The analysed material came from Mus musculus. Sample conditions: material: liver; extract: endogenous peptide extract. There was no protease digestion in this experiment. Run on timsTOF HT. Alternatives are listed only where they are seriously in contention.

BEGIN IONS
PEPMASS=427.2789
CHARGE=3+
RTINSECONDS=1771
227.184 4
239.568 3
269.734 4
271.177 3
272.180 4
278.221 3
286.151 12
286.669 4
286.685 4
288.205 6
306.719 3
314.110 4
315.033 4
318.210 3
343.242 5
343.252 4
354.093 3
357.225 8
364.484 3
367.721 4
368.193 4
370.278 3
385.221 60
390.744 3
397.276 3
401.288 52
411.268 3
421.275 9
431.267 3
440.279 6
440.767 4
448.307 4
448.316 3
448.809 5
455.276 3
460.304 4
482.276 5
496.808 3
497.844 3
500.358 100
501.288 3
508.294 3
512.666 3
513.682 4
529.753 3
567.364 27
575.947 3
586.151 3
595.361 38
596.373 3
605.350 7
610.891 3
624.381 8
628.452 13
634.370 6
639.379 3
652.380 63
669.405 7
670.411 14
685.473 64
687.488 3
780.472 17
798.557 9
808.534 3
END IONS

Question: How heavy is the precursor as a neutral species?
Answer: 1278.815 Da = 3 × (m/z − 1.00728).

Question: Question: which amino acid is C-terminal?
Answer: R = arginine.

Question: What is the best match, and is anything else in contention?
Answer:
* [Acetyl]-SRVPLGKVLLR, 99%

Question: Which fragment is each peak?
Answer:
m/z 271.177: y2-17
m/z 286.151: b2
m/z 288.205: y2
m/z 343.242: y6^2
m/z 357.225: a3
m/z 368.193: b3-17
m/z 385.221: b3
m/z 390.744: b7^2
m/z 401.288: y3
m/z 421.275: precursor-18^3
m/z 431.267: b8-18^2
m/z 440.279: b8^2
m/z 448.307: y8^2
m/z 482.276: b4
m/z 496.808: b9^2
m/z 497.844: y9^2
m/z 500.358: y4
m/z 567.364: a5
m/z 595.361: b5
m/z 624.381: a6
m/z 628.452: y5
m/z 634.370: b6-18
m/z 652.380: b6
m/z 685.473: y6
m/z 780.472: b7
m/z 798.557: y7

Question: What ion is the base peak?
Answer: The m/z 500.358 peak is y4, meaning the last 4 residues (VLLR), charge 1+.

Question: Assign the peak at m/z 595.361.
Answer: Ion b5 is the peak at m/z 595.361: the first 5 residues (SRVPL), charge 1+.